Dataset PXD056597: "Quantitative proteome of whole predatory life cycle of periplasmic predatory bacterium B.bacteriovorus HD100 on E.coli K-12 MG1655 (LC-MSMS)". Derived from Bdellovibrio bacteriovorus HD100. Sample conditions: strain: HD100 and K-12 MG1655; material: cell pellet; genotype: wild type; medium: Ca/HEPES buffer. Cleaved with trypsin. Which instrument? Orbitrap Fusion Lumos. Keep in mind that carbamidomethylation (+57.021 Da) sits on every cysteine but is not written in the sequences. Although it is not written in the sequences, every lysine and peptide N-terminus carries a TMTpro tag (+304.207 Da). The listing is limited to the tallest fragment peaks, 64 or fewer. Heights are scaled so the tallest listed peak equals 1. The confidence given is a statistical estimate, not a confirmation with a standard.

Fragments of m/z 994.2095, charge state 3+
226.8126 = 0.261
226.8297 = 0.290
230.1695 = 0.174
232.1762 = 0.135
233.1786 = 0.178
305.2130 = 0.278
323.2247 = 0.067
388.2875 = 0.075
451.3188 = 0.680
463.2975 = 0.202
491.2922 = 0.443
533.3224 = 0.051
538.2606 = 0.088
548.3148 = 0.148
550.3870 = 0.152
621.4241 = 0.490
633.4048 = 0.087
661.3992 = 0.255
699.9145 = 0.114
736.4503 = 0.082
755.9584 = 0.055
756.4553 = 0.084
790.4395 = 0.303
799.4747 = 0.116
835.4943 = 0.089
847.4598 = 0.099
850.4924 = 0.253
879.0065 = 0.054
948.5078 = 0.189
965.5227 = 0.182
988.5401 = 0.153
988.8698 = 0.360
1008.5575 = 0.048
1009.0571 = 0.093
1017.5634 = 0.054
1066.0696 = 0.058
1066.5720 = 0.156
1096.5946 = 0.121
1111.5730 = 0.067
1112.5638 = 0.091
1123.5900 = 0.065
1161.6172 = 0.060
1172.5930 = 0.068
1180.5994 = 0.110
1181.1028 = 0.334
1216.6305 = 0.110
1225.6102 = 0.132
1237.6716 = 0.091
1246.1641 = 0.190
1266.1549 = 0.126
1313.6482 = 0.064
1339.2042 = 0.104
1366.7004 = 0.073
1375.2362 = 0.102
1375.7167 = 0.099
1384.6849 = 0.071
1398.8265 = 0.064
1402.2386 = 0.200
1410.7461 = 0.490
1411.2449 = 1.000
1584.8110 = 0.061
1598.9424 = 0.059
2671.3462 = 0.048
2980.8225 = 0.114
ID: WGLEGTYNSASLKDNDAVK
Reliability: confident
Other candidates: nothing close
PTMs: only the fixed ones
Elemental formula: C114[13C]21H213N27[15N]6O41
Theoretical neutral mass: 2979.6123 Da
Precursor error: -1.9 ppm
Explained intensity: 48%
Bonds covered: 16 of 18
Fragment annotation: 305.21 [intact tag], 451.32 [y(1)+], 463.30 [a(1)+], 491.29 [b(1)+], 548.31 [b(2)+], 550.39 [y(2)+], 621.42 [y(3)+], 633.40 [a(3)+], 661.40 [b(3)+], 736.45 [y(4)+], 755.96 [y(8)++], 756.46 [y(8)++ M+1], 790.44 [b(4)+], 799.47 [y(9)++], 847.46 [b(5)+], 850.49 [y(5)+], 948.51 [b(6)+], 965.52 [y(6)+], 988.54 [parent-NH3+++], 988.87 [parent-NH3+++ M+1], 1008.56 [b(13)++], 1009.06 [b(13)++ M+1], 1066.07 [b(14)++], 1111.57 [b(7)+], 1180.60 [b(16)++], 1225.61 [b(8)+]